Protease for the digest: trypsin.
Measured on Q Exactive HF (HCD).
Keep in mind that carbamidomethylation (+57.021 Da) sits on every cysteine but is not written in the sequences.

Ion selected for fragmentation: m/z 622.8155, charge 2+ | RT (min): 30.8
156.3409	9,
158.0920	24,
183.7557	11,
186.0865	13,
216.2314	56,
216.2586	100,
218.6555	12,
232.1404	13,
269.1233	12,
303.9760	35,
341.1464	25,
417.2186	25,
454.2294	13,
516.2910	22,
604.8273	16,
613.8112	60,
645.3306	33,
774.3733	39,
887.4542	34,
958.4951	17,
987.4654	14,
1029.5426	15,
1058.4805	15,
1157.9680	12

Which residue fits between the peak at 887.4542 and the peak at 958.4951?
The separation is 71.0409, consistent with alanine (A) at residue mass 71.0371.

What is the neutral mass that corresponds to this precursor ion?
1243.616 Da, found by subtracting 1.00728 from the m/z and multiplying the difference by 2.

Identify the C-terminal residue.
Arginine, i.e. R.

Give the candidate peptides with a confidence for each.
QSAALEEVGQGR - 0.99

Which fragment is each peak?
* 158.0920 = y1-NH3
* 186.0865 = GQ internal
* 232.1404 = y2
* 269.1233 = b3-H2O
* 341.1464 = b4-NH3
* 417.2186 = y4
* 454.2294 = b5-NH3
* 516.2910 = y5
* 613.8112 = parent-H2O++
* 645.3306 = y6
* 774.3733 = y7
* 887.4542 = y8
* 958.4951 = y9
* 1029.5426 = y10

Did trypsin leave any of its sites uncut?
No site was missed.

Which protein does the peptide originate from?
Rootletin isoform X1 (crocc, A0AC58IFC5), residues 827 to 838.

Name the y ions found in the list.
y2, y4, y5, y6, y7, y8, y9 and y10.

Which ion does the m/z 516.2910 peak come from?
The peak at m/z 516.2910 is assigned to y5, which represents the last 5 residues (VGQGR), charge 1+.